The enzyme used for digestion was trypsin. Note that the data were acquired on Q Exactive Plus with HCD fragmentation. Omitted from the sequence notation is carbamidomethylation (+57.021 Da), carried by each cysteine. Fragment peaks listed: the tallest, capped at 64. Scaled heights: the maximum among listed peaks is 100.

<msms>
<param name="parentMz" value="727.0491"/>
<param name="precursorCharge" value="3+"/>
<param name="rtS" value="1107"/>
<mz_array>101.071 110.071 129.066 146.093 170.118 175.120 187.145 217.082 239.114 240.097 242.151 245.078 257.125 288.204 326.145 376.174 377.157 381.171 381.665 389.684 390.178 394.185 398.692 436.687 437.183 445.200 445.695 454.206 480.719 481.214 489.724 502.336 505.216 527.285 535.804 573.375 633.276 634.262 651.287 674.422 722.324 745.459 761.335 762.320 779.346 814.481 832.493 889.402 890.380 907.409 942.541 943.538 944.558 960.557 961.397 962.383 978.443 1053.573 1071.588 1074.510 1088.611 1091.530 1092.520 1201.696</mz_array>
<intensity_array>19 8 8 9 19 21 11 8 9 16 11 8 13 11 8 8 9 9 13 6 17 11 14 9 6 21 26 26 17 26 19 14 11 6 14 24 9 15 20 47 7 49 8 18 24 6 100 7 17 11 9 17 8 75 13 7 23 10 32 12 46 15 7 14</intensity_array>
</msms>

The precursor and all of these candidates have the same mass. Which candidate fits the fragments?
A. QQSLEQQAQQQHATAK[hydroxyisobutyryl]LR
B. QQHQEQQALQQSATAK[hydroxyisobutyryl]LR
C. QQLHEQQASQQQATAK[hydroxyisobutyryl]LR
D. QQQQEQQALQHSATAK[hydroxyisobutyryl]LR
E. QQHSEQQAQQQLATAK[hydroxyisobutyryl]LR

Chosen: B (QQHQEQQALQQSATAK[hydroxyisobutyryl]LR).

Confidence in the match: good, 90%
Fragment assignments: 101.071 (a1), 110.071 (immonium H), 175.120 (y1), 239.114 (b2-H2O), 240.097 (b2-NH3), 242.151 (internal LQ), 257.125 (b2), 288.204 (y2), 326.145 (b5(2+)), 376.174 (b3-H2O), 377.157 (b3-NH3), 381.171 (b6-H2O(2+)), 381.665 (b6-NH3(2+)), 390.178 (b6(2+)), 394.185 (b3), 445.200 (b7-H2O(2+)), 445.695 (b7-NH3(2+)), 454.206 (b7(2+)), 480.719 (b8-H2O(2+)), 481.214 (b8-NH3(2+)), 489.724 (b8(2+)), 502.336 (y3), 505.216 (b4-NH3), 535.804 (y9-H2O(2+)), 573.375 (y4), 633.276 (b5-H2O), 634.262 (b5-NH3), 651.287 (b5), 674.422 (y5), 745.459 (y6), 761.335 (b6-H2O), 762.320 (b6-NH3), 779.346 (b6), 814.481 (y7-H2O), 832.493 (y7), 889.402 (b7-H2O), 890.380 (b7-NH3), 907.409 (b7), 942.541 (y8-H2O), 960.557 (y8), 978.443 (b8), 1071.588 (y9-NH3), 1074.510 (b9-NH3), 1088.611 (y9), 1091.530 (b9), 1201.696 (y10)